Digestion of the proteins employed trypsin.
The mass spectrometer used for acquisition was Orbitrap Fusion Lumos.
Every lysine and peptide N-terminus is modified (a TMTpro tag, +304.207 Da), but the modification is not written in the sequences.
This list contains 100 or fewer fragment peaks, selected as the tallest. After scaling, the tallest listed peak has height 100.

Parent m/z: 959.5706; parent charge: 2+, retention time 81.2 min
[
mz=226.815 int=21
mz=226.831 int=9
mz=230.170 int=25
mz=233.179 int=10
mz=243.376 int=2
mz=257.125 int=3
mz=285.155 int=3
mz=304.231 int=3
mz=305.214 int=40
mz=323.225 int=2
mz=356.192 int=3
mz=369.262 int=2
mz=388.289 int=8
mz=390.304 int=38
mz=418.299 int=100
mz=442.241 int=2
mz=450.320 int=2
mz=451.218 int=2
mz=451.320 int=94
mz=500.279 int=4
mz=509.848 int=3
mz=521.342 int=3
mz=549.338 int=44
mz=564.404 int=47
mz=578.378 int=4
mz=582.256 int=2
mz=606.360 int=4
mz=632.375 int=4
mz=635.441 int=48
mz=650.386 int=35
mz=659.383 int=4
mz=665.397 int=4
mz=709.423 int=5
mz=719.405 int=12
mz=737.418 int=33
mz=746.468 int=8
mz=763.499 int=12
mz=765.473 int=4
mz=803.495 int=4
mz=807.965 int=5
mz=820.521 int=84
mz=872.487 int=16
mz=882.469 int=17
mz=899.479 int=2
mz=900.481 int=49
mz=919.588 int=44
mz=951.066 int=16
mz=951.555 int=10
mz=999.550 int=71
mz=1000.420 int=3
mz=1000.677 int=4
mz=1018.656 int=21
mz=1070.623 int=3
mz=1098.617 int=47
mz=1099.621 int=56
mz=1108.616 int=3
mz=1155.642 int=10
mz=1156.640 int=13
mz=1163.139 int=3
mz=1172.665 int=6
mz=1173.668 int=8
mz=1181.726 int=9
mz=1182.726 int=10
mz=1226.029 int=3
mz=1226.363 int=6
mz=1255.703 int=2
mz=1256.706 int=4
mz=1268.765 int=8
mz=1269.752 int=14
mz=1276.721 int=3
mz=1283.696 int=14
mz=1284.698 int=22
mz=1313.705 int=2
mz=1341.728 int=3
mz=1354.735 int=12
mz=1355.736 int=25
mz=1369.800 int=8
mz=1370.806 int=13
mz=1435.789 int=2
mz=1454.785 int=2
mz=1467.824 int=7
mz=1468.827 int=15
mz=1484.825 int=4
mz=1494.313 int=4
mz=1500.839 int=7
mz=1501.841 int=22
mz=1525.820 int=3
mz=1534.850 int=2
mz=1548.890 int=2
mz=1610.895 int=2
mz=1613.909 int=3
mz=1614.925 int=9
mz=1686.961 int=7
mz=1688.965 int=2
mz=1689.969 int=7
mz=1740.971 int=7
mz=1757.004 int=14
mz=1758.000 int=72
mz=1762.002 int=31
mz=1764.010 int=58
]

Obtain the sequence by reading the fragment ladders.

The 2+ precursor at m/z 959.5706 corresponds to a neutral mass of 1917.127 Da.

From a start of water plus a proton (19.018), the y ions read from the C-terminal end:
y1 451.320: +432.302 = K(+304.21)
y2 564.404: +113.084 = L/I
y3 635.441: +71.037 = A
y4 763.499: +128.058 = Q
y5 820.521: +57.022 = G
y6 919.588: +99.067 = V
y7 1018.656: +99.068 = V
y8 1181.726: +163.070 = Y
y10 1369.800: +188.074 = a gap (could be G + M, or S + T, in either order)
y11 1500.839: +131.039 = M
What is left from the last y ion to MH+: 417.29 = L/I with the terminal +304.21

With a proton (1.007) as the starting point, the b ladder from the N-terminus reads:
b1 418.299: +417.292 = L/I with the terminal +304.21
b2 549.338: +131.039 = M
b3 650.386: +101.048 = T
b4 737.418: +87.032 = S
b5 900.481: +163.063 = Y
b6 999.550: +99.069 = V
b7 1098.617: +99.067 = V
b8 1155.642: +57.025 = G
b9 1283.696: +128.054 = Q
b10 1354.735: +71.039 = A
b11 1467.824: +113.089 = L/I
From the final b ion to the full peptide (MH+, water subtracted): 432.30 = K(+304.21)

matched_peptide = IMTSYVVGQALK; calculated_mass = 1917.125 Da. Telling L from I takes more than these masses.

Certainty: 0.99
Annotation: {"257.125": "internal-GQA", "285.155": "internal-VGQ", "305.214": "whole tag", "356.192": "internal-VGQA", "390.304": "a1", "418.299": "b1", "451.218": "internal-TSYV", "451.320": "y1", "521.342": "a2", "549.338": "b2", "564.404": "y2", "632.375": "b3-H2O", "635.441": "y3", "650.386": "b3", "709.423": "a4", "719.405": "b4-H2O", "737.418": "b4", "746.468": "y4-NH3", "763.499": "y4", "803.495": "y5-NH3", "820.521": "y5", "872.487": "a5", "882.469": "b5-H2O", "900.481": "b5", "919.588": "y6", "999.550": "b6", "1018.656": "y7", "1070.623": "a7", "1098.617": "b7", "1099.621": "b7 isotope", "1155.642": "b8", "1156.640": "b8 isotope", "1181.726": "y8", "1182.726": "y8 isotope", "1255.703": "a9", "1283.696": "b9", "1284.698": "b9 isotope", "1354.735": "b10", "1369.800": "y10", "1370.806": "y10 isotope", "1467.824": "b11", "1500.839": "y11"}